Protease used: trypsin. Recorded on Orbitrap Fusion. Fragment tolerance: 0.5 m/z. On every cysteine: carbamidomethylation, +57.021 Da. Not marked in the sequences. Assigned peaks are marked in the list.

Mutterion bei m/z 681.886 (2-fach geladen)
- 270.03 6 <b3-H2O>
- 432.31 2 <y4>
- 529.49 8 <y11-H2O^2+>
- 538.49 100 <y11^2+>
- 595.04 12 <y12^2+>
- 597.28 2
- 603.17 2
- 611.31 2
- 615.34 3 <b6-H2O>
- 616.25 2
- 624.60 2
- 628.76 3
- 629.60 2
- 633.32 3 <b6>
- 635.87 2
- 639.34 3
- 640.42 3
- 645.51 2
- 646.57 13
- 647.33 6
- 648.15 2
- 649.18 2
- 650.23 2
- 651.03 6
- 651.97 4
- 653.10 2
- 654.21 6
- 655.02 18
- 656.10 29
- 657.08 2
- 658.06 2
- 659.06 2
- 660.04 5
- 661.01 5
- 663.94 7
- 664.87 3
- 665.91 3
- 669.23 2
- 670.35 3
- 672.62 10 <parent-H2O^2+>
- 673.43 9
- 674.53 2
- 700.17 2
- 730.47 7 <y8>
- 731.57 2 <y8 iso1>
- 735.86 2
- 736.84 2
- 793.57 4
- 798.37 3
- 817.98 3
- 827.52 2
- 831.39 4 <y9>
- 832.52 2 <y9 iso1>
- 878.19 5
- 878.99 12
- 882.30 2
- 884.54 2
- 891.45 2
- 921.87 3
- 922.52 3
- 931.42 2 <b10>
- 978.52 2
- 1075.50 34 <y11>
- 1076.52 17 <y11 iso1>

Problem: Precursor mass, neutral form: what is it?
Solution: Take the m/z, subtract 1.00728, multiply what remains by 2, and you get 1361.757 Da.

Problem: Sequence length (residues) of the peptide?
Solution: The peptide has 14 residues.

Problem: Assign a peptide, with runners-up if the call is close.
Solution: SSIPFTGGAITIAK [0.99]

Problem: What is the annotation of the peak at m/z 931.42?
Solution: m/z 931.42 represents b10, namely the first 10 residues (SSIPFTGGAI), charge 1+.

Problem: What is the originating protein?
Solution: ATP-binding protein (B2M23_09615, A0AAC9QUC8), residues 340 to 353.

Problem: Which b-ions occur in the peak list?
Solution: b6 and b10.

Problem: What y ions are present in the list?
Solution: y4, y8, y9, y11 and y12.